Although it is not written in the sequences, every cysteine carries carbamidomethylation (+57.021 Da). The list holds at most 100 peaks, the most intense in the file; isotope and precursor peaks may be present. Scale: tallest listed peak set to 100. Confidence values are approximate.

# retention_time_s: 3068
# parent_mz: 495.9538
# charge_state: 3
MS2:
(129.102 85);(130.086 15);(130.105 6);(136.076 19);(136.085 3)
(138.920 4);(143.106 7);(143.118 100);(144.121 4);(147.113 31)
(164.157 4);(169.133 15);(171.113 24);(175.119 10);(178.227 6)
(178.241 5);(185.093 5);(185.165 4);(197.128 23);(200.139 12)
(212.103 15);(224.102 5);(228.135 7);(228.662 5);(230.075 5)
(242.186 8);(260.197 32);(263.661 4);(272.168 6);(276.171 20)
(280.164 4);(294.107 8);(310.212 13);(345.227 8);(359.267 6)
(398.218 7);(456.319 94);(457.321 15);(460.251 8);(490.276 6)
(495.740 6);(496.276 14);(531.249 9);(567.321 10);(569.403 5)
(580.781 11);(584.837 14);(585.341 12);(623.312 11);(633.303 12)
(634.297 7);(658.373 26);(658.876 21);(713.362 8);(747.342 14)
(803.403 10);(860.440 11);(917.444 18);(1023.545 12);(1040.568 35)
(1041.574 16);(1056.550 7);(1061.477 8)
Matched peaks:
129.102 → y1-H2O
130.086 → y1-NH3
130.105 → y1-H2O isotope
143.118 → a2
144.121 → a2 isotope
147.113 → y1
169.133 → int. PV-CO
171.113 → b2
197.128 → int. PV
200.139 → int. NI-CO
228.135 → int. NI
228.662 → y4++
230.075 → int. DN
242.186 → y2-H2O
260.197 → y2
276.171 → int. FK
310.212 → int. IPV
359.267 → y3
456.319 → y4
457.321 → y4 isotope
490.276 → p-NH3+++
569.403 → y5
584.837 → y11++
585.341 → y11++ isotope
658.373 → y12++
658.876 → y12++ isotope
803.403 → b8
917.444 → b9
1023.545 → y10-NH3
1040.568 → y10
1041.574 → y10 isotope
Peptide call: AVFKGGQDNIPVLK
Probability correct: 0.99
Runners-up: nothing close
Mods: none
Error: +3.0 ppm
Backbone bonds with an ion: 9 of 13
Species: Mus musculus

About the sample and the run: The sample material stems from Mus musculus. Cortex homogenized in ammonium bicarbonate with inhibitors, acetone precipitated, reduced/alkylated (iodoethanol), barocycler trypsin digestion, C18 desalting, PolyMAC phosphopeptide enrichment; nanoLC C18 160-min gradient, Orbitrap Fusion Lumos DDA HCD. Conditions of this sample: strain: C57; material: sensorimotor cortex homogenate; treatment: monomeric alpha-synuclein (control); time: 3 months post-injection; extract: phosphopeptide enrichment (PolyMAC). The peptides result from digestion with trypsin. These are HCD spectra acquired on Orbitrap Fusion Lumos.